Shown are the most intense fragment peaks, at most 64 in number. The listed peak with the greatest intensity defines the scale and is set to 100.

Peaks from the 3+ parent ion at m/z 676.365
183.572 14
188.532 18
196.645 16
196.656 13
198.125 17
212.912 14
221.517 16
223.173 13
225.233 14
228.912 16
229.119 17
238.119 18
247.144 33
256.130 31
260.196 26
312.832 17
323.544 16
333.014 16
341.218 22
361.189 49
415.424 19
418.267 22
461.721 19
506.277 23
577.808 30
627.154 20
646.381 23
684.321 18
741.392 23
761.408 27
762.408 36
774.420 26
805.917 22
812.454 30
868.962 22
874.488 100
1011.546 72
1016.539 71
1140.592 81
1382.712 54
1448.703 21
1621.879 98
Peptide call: KYNPSALIEHLDVESALK - confident, 99%
Modifications: none; Theoretical neutral mass: 2026.0735 Da; Backbone bonds with an ion: 9 of 17; Protein's organism: Saccharomyces cerevisiae; Neutral mass: 2026.073 Da
Fragment ions:
183.572 14 unassigned
188.532 18 unassigned
196.645 16 unassigned
196.656 13 unassigned
198.125 17 unassigned
212.912 14 unassigned
221.517 16 unassigned
223.173 13 unassigned
225.233 14 unassigned
228.912 16 unassigned
229.119 17 int(LD)
238.119 18 int(PSA-H2O)
247.144 33 unassigned
256.130 31 int(PSA)
260.196 26 y2
312.832 17 unassigned
323.544 16 unassigned
333.014 16 unassigned
341.218 22 unassigned
361.189 49 unassigned
415.424 19 unassigned
418.267 22 y4
461.721 19 unassigned
506.277 23 y9²⁺
577.808 30 unassigned
627.154 20 unassigned
646.381 23 y6
684.321 18 unassigned
741.392 23 unassigned
761.408 27 y7
762.408 36 unassigned
774.420 26 b7
805.917 22 unassigned
812.454 30 unassigned
868.962 22 unassigned
874.488 100 y8
1011.546 72 y9
1016.539 71 b9
1140.592 81 y10
1382.712 54 unassigned
1448.703 21 unassigned
1621.879 98 y15

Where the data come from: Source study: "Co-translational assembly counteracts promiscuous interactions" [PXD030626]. The sample under study is from Saccharomyces cerevisiae. Recorded for this sample: material: affinity pull-down eluate. Digestion was done with trypsin. Spectra from Orbitrap Fusion Lumos. These are deconvoluted peaks, so an ion of higher charge, the precursor included, can appear at its 1+ m/z.